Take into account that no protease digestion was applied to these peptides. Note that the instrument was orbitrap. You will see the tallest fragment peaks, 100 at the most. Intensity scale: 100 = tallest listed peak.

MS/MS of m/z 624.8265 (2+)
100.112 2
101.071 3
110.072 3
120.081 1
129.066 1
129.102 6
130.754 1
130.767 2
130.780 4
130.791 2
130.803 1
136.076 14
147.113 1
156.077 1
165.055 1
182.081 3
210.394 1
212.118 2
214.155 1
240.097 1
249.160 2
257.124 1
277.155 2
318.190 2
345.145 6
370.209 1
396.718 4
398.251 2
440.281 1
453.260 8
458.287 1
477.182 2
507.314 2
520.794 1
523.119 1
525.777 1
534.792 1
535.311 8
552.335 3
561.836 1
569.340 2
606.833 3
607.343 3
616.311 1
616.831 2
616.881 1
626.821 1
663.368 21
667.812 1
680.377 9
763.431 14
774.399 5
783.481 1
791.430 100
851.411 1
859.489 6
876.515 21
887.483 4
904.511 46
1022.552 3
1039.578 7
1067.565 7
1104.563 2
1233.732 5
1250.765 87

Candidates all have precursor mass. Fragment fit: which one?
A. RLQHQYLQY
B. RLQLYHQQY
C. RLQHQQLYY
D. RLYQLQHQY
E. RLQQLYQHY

Option C: RLQHQQLYY. A count of matched b and y ions gives 6 for A, 4 for B, 9 for C, 2 for D and 4 for E.

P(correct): 99%
Ion assignments:
101.071  imm(Q)
110.072  imm(H)
136.076  imm(Y)
182.081  y1
249.160  int. LY-28
257.124  int. QQ
277.155  int. LY
345.145  y2
370.209  int. QQL
398.251  b3
507.314  a4
525.777  b8-17^2
535.311  b4
616.311  p-17^2
663.368  b5
763.431  a6
774.399  b6-17
791.430  b6
851.411  y6
876.515  a7
887.483  b7-17
904.511  b7
1039.578  a8
1067.565  b8